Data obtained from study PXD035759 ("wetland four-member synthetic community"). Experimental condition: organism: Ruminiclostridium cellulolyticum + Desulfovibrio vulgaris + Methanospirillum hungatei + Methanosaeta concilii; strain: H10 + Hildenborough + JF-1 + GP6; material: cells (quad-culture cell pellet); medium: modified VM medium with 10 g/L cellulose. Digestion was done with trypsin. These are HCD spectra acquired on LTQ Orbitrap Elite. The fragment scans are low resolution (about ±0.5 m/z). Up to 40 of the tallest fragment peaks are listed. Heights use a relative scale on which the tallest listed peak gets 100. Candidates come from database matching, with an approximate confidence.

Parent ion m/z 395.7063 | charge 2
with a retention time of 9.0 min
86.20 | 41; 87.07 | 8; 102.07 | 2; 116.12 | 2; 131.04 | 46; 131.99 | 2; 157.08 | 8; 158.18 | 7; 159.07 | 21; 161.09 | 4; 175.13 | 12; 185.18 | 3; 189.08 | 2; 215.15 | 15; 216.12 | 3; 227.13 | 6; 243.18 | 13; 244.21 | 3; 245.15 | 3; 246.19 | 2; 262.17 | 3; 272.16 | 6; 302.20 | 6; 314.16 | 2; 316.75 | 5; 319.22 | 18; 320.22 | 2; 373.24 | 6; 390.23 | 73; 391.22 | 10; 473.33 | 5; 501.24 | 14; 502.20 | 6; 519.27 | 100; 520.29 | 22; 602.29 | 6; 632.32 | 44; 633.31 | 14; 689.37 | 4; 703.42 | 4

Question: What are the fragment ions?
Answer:
m/z 519.27: y5
m/z 390.23: y4
m/z 131.04: a2
m/z 632.32: y6
m/z 86.20: immonium L/I
m/z 520.29: y5 iso1
m/z 159.07: b2
m/z 319.22: y3
m/z 501.24: y5-H2O or a6
m/z 633.31: y6 iso1
m/z 175.13: y1
m/z 391.22: y4 iso1
m/z 157.08: y1-H2O
m/z 272.16: b3
m/z 302.20: y3-NH3
m/z 316.75: y6++
m/z 703.42: y7
m/z 245.15: y2-NH3
m/z 262.17: y2

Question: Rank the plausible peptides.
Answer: SAIEAGSR
Assignment confidence: 0.99